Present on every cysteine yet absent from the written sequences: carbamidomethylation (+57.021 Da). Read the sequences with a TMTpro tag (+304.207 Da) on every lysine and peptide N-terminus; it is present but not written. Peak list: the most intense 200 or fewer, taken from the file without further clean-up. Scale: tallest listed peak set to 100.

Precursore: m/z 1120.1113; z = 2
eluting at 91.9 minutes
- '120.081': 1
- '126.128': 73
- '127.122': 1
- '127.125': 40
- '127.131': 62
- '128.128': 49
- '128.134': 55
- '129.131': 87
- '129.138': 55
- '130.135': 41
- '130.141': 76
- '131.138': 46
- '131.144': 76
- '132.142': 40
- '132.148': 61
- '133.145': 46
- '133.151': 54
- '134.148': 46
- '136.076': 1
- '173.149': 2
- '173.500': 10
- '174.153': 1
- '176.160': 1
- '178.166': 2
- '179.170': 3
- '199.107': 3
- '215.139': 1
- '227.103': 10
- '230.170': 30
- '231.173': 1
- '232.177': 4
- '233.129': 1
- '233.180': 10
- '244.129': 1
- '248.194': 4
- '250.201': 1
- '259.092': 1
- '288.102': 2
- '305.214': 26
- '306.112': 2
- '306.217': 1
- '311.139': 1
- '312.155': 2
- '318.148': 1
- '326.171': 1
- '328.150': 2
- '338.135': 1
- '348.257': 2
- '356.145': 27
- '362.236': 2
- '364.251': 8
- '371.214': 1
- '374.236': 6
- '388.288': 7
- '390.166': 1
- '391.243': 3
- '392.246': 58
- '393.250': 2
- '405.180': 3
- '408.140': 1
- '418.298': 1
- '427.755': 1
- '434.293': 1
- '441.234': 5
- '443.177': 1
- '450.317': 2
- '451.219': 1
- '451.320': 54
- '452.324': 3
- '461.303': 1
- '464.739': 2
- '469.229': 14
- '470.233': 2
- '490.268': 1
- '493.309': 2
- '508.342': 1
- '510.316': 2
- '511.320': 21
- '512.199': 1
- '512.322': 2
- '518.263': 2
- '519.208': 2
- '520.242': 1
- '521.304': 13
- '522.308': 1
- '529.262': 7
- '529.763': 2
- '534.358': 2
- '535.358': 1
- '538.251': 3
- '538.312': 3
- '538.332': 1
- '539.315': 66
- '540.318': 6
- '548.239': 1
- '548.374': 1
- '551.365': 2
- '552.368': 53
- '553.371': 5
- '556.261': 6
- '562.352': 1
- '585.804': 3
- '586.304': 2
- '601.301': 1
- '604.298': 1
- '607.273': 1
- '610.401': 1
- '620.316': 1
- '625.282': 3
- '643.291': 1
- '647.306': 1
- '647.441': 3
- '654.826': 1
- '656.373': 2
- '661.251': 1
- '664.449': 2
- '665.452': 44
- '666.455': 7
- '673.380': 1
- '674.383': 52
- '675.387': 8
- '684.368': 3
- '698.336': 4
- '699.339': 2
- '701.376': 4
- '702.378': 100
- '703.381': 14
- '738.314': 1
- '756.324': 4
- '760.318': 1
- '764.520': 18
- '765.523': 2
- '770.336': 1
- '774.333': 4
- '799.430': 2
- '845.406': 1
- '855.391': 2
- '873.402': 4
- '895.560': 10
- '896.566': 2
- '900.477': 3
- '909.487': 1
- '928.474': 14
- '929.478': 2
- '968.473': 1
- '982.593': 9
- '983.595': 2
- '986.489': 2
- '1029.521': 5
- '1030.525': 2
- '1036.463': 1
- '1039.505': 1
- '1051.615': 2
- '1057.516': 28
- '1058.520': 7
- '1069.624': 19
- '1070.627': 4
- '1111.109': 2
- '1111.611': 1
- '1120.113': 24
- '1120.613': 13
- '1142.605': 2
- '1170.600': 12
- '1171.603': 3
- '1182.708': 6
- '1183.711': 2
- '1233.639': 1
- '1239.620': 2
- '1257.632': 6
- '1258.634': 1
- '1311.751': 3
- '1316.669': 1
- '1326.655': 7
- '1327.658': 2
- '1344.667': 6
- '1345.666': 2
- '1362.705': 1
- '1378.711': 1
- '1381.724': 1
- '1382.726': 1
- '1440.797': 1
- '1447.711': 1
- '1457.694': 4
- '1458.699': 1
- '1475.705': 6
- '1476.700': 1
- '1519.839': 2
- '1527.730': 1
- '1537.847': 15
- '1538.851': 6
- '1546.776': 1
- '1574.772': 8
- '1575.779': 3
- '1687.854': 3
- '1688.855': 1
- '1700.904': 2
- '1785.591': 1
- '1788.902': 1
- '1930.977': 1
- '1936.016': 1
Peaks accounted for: 120.081 = immonium F, 126.128 = reporter, 127.122 = reporter, 127.125 = reporter, 127.131 = reporter, 128.128 = reporter, 128.134 = reporter, 129.131 = reporter, 129.138 = reporter, 130.135 = reporter, 130.141 = reporter, 131.138 = reporter, 131.144 = reporter, 132.142 = reporter, 132.148 = reporter, 133.145 = reporter, 133.151 = reporter, 134.148 = reporter, 136.076 = immonium Y, 199.107 = int. PE-28, 215.139 = int. LT, 227.103 = int. PE, 259.092 = int. EE, 288.102 = int. SSM-18, 305.214 = whole tag, 306.112 = int. SSM, 306.217 = whole tag+i, 311.139 = int. FY, 318.148 = int. SMV, 338.135 = int. PEE-18, 356.145 = int. PEE, 364.251 = a1, 390.166 = int. YPE, 392.246 = b1, 393.250 = b1+i, 405.180 = int. SSMV, 434.293 = y1-17, 451.320 = y1, 452.324 = y1+i, 469.229 = int. PEEI, 470.233 = int. PEEI+i, 511.320 = a2, 512.322 = a2+i, 519.208 = int. YPEE, 521.304 = b2-18, 522.308 = b2-18+i, 534.358 = y2-18, 535.358 = y2-18+i, 539.315 = b2, 540.318 = b2+i, 552.368 = y2, 553.371 = y2+i, 556.261 = int. PEEIS, 643.291 = int. PEEISS, 647.441 = y3-18, 656.373 = y9(2+), 665.452 = y3, 666.455 = y3+i, 674.383 = a3, 675.387 = a3+i, 684.368 = b3-18, 702.378 = b3, 703.381 = b3+i, 764.520 = y4, 765.523 = y4+i, 799.430 = b4, 895.560 = y5, 896.566 = y5+i, 900.477 = a5, 928.474 = b5, 929.478 = b5+i, 982.593 = y6, 983.595 = y6+i, 1029.521 = a6, 1030.525 = a6+i, 1039.505 = b6-18, 1051.615 = y7-18, 1057.516 = b6, 1058.520 = b6+i, 1069.624 = y7, 1070.627 = y7+i, 1111.109 = precursor-18(2+), 1111.611 = precursor-18(2+)+i, 1120.113 = precursor(2+), 1120.613 = precursor(2+)+i, 1142.605 = a7, 1170.600 = b7, 1171.603 = b7+i, 1182.708 = y8, 1183.711 = y8+i, 1239.620 = b8-18, 1257.632 = b8, 1258.634 = b8+i, 1311.751 = y9, 1316.669 = a9, 1326.655 = b9-18, 1327.658 = b9-18+i, 1344.667 = b9, 1345.666 = b9+i, 1440.797 = y10, 1447.711 = a10, 1457.694 = b10-18, 1458.699 = b10-18+i, 1475.705 = b10, 1476.700 = b10+i, 1519.839 = y11-18, 1537.847 = y11, 1538.851 = y11+i, 1546.776 = a11, 1574.772 = b11, 1575.779 = b11+i, 1687.854 = b12, 1688.855 = b12+i, 1700.904 = y12, 1788.902 = b13
Best hit: SFYPEEISSMVLTK
Confidence: firm
PTMs: only the fixed ones; Calculated monoisotopic mass: 2238.2103 Da; Share of listed intensity explained: 90%; Bond coverage: 13 of 13; Stretches of unproven order: none

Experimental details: The specimen is from Rattus norvegicus. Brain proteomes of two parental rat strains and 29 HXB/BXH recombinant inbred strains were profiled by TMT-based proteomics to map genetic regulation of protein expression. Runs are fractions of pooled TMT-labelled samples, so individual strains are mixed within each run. Sample conditions: material: whole brain. Peptides were produced with trypsin as the protease. Instrument: Orbitrap Fusion, HCD.